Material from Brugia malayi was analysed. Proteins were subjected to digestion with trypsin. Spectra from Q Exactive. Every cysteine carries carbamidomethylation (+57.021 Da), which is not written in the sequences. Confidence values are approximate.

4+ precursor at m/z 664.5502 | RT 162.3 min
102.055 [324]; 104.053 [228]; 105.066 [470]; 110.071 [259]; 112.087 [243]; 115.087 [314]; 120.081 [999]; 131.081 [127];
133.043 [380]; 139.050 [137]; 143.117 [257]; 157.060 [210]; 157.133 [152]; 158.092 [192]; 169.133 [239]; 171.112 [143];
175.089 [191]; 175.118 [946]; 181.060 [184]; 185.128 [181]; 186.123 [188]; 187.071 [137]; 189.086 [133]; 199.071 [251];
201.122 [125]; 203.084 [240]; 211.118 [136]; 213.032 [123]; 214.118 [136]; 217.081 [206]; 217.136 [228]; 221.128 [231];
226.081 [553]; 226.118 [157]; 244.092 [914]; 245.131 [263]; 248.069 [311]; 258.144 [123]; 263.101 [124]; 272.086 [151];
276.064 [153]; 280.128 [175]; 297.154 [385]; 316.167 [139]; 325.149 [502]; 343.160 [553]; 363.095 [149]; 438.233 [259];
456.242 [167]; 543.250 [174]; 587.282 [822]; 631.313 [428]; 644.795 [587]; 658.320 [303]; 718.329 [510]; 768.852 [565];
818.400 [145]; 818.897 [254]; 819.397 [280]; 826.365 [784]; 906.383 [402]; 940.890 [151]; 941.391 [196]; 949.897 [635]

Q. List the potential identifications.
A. ENVLMAVSCDTFDAAREDINNDR
Assignment confidence: 0.99

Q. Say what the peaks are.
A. y(1) +R 175.118 | y(5) 631.313 | y(11) 2+ 644.795 | y(12) 2+ +F 718.329 | y(13) 2+ +T 768.852 | y(14) 2+ +D 826.365 | y(15) 2+ +C 906.383 | y(16) 2+ +S 949.897 | b(2) +EN 244.092 | b(3) +V 343.160 | b(4) +L 456.242 | b(5) +M 587.282 | b(6) +A 658.320 | y(1)-NH3 158.092 | y(9)-NH3 2+ 543.250 | y(16)-H2O 2+ 940.890 | y(16)-NH3 2+ 941.391 | b(2)-H2O 226.081 | b(3)-H2O 325.149 | b(4)-H2O 438.233 | a(1) 102.055 | int(AV-CO) 143.117 | int(AV) 171.112 | int(MA-CO) 175.089 | int(NV-CO) 186.123 | int(DA) 187.071 | int(DT-CO) 189.086 | int(DT-H2O) 199.071 | int(MA) 203.084 | int(NV) 214.118 | int(DT) 217.081 | int(LM-CO) 217.136 | int(LM) 245.131 | int(SC) 248.069 | int(AVS) 258.144 | int(FD) 263.101 | int(CD) 276.064 | int(LMA) 316.167 | int(SCD) 363.095 | immonium M 104.053 | immonium R-NH3 112.087 | immonium F 120.081 | immonium C(cam) 133.043

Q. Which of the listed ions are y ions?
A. y1, y5, y11, y12, y13, y14, y15 and y16.

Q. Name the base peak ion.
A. At m/z 120.081: immonium F, corresponding to the immonium ion of phenylalanine.

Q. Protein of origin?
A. Major sperm protein (Bm5393, A0A0J9XQ06), residues 67 to 89.

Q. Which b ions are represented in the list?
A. b2, b3, b4, b5 and b6.